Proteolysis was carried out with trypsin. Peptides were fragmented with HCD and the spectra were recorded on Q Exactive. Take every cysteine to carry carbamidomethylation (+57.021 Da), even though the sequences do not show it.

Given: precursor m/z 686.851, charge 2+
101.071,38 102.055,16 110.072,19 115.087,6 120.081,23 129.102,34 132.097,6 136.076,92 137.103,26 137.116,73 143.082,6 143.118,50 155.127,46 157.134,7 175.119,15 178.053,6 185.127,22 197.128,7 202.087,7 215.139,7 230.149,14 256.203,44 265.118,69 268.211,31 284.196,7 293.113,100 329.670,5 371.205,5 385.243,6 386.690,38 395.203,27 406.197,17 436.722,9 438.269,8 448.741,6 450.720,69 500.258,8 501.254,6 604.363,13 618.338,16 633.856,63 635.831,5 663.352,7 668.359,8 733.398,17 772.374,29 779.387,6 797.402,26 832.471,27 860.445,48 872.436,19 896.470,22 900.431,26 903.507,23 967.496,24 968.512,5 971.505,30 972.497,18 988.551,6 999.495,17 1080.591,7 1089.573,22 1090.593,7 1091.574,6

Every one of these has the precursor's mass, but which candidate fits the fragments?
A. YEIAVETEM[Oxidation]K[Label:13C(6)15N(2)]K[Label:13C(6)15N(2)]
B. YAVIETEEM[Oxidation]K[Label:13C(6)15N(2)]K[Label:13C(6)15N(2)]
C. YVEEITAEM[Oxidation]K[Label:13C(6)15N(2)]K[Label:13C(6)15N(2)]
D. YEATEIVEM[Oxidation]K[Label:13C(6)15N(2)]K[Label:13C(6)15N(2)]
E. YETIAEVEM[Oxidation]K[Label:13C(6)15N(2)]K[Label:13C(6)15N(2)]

YEIAVETEM[Oxidation]K[Label:13C(6)15N(2)]K[Label:13C(6)15N(2)], choice A. b and y ion matches: 10 for A, 3 for B, 2 for C, 4 for D and 4 for E.

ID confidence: confident, 99%
Ion assignments: 293.113 (b2) | 136.076 (immonium Y) | 137.116 (y1-18) | 265.118 (a2) | 155.127 (y1) | 832.471 (y7-64) | 797.402 (y6) | 967.496 (y8) | 903.507 (y8-64) | 896.470 (y7) | 406.197 (b3) | 102.055 (immonium E) | 604.363 (y5-64) | 668.359 (y5) | 438.269 (y3) | 1080.591 (y9) | 284.196 (IAV internal) | 448.741 (y7^2+) | 779.387 (y6-18)